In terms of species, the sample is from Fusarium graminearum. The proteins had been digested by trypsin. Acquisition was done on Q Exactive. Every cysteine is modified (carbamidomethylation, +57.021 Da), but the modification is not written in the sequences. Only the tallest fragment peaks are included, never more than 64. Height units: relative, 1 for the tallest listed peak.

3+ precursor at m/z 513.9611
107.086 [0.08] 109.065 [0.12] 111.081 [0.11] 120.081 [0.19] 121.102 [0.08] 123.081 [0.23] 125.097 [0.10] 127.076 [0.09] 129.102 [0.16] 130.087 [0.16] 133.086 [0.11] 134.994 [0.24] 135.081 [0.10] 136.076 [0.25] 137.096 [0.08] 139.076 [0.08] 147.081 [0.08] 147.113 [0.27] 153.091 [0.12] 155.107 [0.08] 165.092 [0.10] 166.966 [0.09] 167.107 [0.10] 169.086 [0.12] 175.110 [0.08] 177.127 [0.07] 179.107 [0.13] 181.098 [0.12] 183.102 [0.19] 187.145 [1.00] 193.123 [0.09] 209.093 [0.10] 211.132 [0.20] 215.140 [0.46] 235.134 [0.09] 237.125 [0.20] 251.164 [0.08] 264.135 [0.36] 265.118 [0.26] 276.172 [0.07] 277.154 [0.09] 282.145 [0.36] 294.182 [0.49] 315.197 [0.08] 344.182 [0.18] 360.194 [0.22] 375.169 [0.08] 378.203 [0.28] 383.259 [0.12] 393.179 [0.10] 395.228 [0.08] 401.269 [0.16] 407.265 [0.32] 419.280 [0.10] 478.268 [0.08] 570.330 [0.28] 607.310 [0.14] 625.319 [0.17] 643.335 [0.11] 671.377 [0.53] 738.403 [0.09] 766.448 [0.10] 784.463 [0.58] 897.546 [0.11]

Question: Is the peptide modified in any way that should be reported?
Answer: No, none.

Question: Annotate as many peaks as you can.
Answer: 147.113 (y1 +K) | 294.182 (y2 +F) | 407.265 (y3 +L) | 570.330 (y4 +Y) | 671.377 (y5 +T) | 784.463 (y6 +L) | 897.546 (y7 +I) | 215.140 (b2 +TL) | 344.182 (b3 +E) | 643.335 (b6 +PTT) | 129.102 (y1-H2O) | 130.087 (y1-NH3) | 276.172 (y2-H2O) | 277.154 (y2-NH3) | 766.448 (y6-H2O) | 625.319 (b6-H2O) | 738.403 (b7-H2O) | 187.145 (a2) | 237.125 (int TY-CO) | 265.118 (int TY) | 360.194 (int LTY-H2O) | 378.203 (int LTY) | 120.081 (imm(F)) | 136.076 (imm(Y))

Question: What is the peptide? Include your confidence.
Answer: TLEPTTILTYLFK
Match probability: 99%
Runners-up: none

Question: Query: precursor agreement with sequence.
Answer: The theoretical value, m/z 513.9605, yields a relative error of +1.2 ppm.